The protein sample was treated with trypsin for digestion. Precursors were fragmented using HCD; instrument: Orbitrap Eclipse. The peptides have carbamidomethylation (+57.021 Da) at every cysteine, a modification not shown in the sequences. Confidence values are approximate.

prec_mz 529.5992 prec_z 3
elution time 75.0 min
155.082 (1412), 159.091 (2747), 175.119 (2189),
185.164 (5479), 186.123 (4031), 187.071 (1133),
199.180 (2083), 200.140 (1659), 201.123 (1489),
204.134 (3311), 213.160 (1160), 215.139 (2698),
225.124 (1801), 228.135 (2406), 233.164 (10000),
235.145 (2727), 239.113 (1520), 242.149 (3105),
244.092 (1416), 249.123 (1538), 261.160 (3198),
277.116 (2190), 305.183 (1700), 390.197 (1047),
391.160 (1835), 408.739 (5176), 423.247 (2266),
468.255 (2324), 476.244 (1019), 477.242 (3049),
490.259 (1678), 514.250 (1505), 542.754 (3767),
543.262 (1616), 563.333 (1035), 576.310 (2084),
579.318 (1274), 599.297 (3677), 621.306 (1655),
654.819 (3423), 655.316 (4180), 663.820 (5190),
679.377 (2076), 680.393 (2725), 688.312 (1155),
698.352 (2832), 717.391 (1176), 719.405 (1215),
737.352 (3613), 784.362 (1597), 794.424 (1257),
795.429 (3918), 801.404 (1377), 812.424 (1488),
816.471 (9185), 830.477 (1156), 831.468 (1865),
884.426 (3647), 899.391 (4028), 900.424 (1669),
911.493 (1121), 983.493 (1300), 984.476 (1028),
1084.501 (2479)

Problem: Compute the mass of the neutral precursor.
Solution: By the relation M = (m/z − 1.00728) × 3, M is 1585.776 Da.

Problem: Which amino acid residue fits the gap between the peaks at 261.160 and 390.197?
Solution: A gap of 129.037 fits glutamate (E), residue mass 129.043.

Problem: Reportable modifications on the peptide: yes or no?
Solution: The answer is no.

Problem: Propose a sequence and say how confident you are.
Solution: LFELGKDYMNATGK, 99%

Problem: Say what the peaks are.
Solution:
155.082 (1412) unassigned, 159.091 (2747) unassigned, 175.119 (2189) unassigned,
185.164 (5479) unassigned, 186.123 (4031) y2-H2O, 187.071 (1133) unassigned,
199.180 (2083) unassigned, 200.140 (1659) unassigned, 201.123 (1489) unassigned,
204.134 (3311) y2, 213.160 (1160) unassigned, 215.139 (2698) unassigned,
225.124 (1801) unassigned, 228.135 (2406) unassigned, 233.164 (10000) a2,
235.145 (2727) unassigned, 239.113 (1520) unassigned, 242.149 (3105) unassigned,
244.092 (1416) unassigned, 249.123 (1538) unassigned, 261.160 (3198) b2,
277.116 (2190) unassigned, 305.183 (1700) y3, 390.197 (1047) b3,
391.160 (1835) unassigned, 408.739 (5176) unassigned, 423.247 (2266) unassigned,
468.255 (2324) unassigned, 476.244 (1019) unassigned, 477.242 (3049) unassigned,
490.259 (1678) y5, 514.250 (1505) y9^2, 542.754 (3767) y10^2,
543.262 (1616) unassigned, 563.333 (1035) unassigned, 576.310 (2084) unassigned,
579.318 (1274) unassigned, 599.297 (3677) y11^2, 621.306 (1655) y6,
654.819 (3423) y12-H2O^2, 655.316 (4180) y12-NH3^2, 663.820 (5190) y12^2,
679.377 (2076) unassigned, 680.393 (2725) unassigned, 688.312 (1155) unassigned,
698.352 (2832) unassigned, 717.391 (1176) unassigned, 719.405 (1215) unassigned,
737.352 (3613) y13^2, 784.362 (1597) y7, 794.424 (1257) unassigned,
795.429 (3918) unassigned, 801.404 (1377) unassigned, 812.424 (1488) unassigned,
816.471 (9185) unassigned, 830.477 (1156) unassigned, 831.468 (1865) unassigned,
884.426 (3647) unassigned, 899.391 (4028) y8, 900.424 (1669) unassigned,
911.493 (1121) unassigned, 983.493 (1300) unassigned, 984.476 (1028) unassigned,
1084.501 (2479) y10

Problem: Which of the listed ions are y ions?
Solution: y2, y3, y5, y6, y7, y8, y9, y10, y11, y12 and y13.

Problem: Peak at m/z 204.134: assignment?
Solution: The ion y2 gives the peak at m/z 204.134; it corresponds to the last 2 residues (GK), charge 1+.

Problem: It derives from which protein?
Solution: Nicotinamide-nucleotide adenylyltransferase (Nmnat1, A0A9J7K2S8), residues 75 to 88.